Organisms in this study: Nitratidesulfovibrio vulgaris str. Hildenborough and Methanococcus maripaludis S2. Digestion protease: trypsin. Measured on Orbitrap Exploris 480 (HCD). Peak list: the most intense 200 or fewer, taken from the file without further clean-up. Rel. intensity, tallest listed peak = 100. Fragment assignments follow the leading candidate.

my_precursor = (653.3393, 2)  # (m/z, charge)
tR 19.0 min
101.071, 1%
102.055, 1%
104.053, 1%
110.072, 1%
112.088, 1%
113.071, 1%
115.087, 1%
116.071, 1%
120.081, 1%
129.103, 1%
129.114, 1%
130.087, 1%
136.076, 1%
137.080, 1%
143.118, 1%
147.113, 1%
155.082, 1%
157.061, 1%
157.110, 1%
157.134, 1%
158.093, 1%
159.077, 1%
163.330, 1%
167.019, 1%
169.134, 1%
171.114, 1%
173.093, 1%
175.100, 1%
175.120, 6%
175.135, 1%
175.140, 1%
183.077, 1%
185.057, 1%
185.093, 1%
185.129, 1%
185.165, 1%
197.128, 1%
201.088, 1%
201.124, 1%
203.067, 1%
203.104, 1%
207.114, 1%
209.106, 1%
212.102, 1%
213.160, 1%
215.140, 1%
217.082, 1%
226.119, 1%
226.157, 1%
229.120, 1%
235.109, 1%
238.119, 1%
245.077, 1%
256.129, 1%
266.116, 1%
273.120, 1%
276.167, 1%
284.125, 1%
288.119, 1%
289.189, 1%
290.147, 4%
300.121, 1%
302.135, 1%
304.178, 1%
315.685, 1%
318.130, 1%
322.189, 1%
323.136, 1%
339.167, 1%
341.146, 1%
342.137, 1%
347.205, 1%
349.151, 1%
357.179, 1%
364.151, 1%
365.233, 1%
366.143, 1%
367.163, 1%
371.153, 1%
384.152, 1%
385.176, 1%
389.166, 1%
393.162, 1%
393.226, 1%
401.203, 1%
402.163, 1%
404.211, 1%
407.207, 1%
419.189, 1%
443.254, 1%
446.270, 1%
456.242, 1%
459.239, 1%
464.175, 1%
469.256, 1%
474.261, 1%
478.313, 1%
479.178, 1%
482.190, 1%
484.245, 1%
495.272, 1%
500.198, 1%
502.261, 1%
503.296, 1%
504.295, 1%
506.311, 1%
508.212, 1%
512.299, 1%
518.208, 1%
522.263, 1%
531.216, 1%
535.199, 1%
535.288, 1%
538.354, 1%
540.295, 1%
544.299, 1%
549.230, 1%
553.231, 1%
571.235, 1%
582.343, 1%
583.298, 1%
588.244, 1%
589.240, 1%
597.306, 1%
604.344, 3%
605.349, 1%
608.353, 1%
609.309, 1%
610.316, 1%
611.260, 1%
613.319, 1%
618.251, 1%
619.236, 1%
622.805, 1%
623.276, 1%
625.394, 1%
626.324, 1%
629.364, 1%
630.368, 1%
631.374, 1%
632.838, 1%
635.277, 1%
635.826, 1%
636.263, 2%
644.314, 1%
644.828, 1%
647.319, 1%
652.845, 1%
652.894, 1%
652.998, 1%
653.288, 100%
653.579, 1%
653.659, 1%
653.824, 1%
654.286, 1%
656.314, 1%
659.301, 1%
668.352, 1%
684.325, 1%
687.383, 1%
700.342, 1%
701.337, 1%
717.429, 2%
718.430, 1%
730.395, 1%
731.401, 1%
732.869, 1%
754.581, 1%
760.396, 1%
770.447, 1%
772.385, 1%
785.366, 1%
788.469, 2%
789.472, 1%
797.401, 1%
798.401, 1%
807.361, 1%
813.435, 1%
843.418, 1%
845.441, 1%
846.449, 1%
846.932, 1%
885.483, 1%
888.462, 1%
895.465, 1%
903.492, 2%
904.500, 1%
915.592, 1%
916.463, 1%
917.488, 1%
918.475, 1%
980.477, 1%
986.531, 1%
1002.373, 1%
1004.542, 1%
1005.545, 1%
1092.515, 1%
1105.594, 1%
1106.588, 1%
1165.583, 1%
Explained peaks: 175.120: y1, 276.167: y2, 347.205: y3, 446.270: y4, 503.296: y5, 604.344: y6, 717.429: y7, 788.469: y8, 903.492: y9, 1004.542: y10, 1105.594: y11, 201.088: b2, 302.135: b3, 518.208: b5, 157.110: y1-H2O, 158.093: y1-NH3, 885.483: y9-H2O, 986.531: y10-H2O, 183.077: b2-H2O, 284.125: b3-H2O, 385.176: b4-H2O, 500.198: b5-H2O, 571.235: b6-H2O, 684.325: b7-H2O, 785.366: b8-H2O, 102.055: a1, 173.093: a2, 644.828: prec-NH3++, 157.134: internal AL-CO, 159.077: internal TG, 185.093: internal TT-H2O, 185.129: internal AL, 197.128: internal LT-H2O, 203.104: internal TT, 215.140: internal LT, 217.082: internal TD, 288.119: internal TDA, 300.121: internal TTD-H2O, 318.130: internal TTD, 389.166: internal ATTD, 401.203: internal TDAL, 112.088: imm. R-NH3, 129.114: imm. R, 504.295: y5 iso1, 605.349: y6 iso1, 718.430: y7 iso1, 789.472: y8 iso1, 904.500: y9 iso1, 1005.545: y10 iso1, 1106.588: y11 iso1
Putative peptide: EATTDALTGVATR
Est. probability: 0.99
Close rivals: n/a
Modifications: none | Mass error: +5.2 ppm | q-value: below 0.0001 | From protein: diguanylate cyclase (DVU_0763, Q72E16) | Location: 145-157 | Species: Nitratidesulfovibrio vulgaris | Order not fixed by the main ion series: E1-A2
Likely co-fragmented peptide: AVPVEEAVGKHALHDMTR [z=3] - 171.114: b2, 407.207: y3, 772.385: y6, 843.418: y7, 980.477: y8